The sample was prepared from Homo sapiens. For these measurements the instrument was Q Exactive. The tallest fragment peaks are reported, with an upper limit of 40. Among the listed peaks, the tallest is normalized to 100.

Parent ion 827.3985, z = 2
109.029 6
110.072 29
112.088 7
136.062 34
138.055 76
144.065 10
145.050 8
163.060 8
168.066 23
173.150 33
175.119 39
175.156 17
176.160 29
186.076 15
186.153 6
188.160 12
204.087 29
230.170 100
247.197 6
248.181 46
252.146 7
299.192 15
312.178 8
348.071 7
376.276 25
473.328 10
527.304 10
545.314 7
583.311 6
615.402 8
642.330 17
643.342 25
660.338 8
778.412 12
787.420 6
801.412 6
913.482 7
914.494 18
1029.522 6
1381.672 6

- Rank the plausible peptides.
  (tmt)-S(ph)LDDLSAPPHHR
Conf.: almost certain, 99%

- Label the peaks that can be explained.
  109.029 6 none
110.072 29 immonium H
112.088 7 immonium R-NH3
136.062 34 none
138.055 76 none
144.065 10 none
145.050 8 none
163.060 8 none
168.066 23 none
173.150 33 none
175.119 39 y(1)
175.156 17 none
176.160 29 none
186.076 15 none
186.153 6 none
188.160 12 none
204.087 29 none
230.170 100 cleaved tag
247.197 6 none
248.181 46 none
252.146 7 none
299.192 15 none
312.178 8 y(2)
348.071 7 none
376.276 25 none
473.328 10 none
527.304 10 b(3)-H3PO4
545.314 7 none
583.311 6 none
615.402 8 none
642.330 17 b(4)-H3PO4
643.342 25 y(5)
660.338 8 none
778.412 12 parent-H3PO4^2+
787.420 6 none
801.412 6 y(7)
913.482 7 b(7)-H3PO4
914.494 18 y(8)
1029.522 6 y(9)
1381.672 6 none

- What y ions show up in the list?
  y1, y2, y5, y7, y8 and y9.

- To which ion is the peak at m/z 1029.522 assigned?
  What appears at m/z 1029.522 is y(9), namely the last 9 residues (DLSAPPHHR), charge 1+.

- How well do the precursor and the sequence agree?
  From the calculated m/z, 827.4010, an error of -3.0 ppm follows.